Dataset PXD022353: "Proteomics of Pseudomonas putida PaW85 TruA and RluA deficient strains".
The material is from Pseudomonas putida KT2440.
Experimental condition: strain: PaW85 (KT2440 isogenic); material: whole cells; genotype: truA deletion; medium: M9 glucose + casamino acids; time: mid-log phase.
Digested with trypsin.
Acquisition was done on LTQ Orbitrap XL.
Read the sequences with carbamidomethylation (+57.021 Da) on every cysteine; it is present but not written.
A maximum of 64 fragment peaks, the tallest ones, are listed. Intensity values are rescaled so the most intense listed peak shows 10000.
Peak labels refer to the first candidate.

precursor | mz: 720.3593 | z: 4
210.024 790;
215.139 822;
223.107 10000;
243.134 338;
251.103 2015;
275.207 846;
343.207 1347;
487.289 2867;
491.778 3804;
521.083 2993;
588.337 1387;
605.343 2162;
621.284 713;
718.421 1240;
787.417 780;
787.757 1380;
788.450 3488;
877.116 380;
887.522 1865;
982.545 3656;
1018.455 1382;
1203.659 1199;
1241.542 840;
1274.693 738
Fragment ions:
a2: 223.107
y7: 788.450
y4: 487.289
b2: 251.103
y8: 887.522
y5: 588.337
b8: 1018.455
y11: 1203.659
y2: 275.207
internal-IT: 215.139
y12: 1274.693
Putative peptide: SYYLDRGYINMDIASTQVSITPDKK, 0.90
Modified residues: none
Calculated monoisotopic mass: 2877.4219 Da
Precursor error: -4.8 ppm
Explained intensity: 57%
Cleavages seen: 9 of 24
Organism: Pseudomonas putida
Precursor neutral mass: 2877.408 Da
Stretches of unproven order: S1-Y2, Y3-Y8, I9-I13, S15-Q17, S19-I20, P22-D23